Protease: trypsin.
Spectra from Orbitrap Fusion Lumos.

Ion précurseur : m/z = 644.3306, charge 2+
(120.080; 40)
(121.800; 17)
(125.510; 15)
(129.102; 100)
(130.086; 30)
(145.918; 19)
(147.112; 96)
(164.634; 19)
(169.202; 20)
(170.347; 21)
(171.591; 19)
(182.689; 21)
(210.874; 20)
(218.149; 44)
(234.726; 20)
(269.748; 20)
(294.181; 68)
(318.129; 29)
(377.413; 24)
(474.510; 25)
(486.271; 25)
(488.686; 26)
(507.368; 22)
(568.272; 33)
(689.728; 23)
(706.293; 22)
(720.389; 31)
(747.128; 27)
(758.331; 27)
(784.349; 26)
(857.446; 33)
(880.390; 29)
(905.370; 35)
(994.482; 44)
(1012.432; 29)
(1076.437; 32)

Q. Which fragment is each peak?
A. 120.080 -> imm F, 129.102 -> y1-H2O, 130.086 -> y1-NH3, 147.112 -> y1, 294.181 -> y2, 318.129 -> b3, 568.272 -> b5, 720.389 -> y6, 784.349 -> b7, 857.446 -> y7, 994.482 -> b9

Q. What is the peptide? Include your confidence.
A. SETLHESPLFK, 99%

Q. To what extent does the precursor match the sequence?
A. Theoretical m/z = 644.3326, thus error = -3.1 ppm.

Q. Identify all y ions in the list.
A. y1, y2, y6 and y7.

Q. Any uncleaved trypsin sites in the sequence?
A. Missed cleavages: none.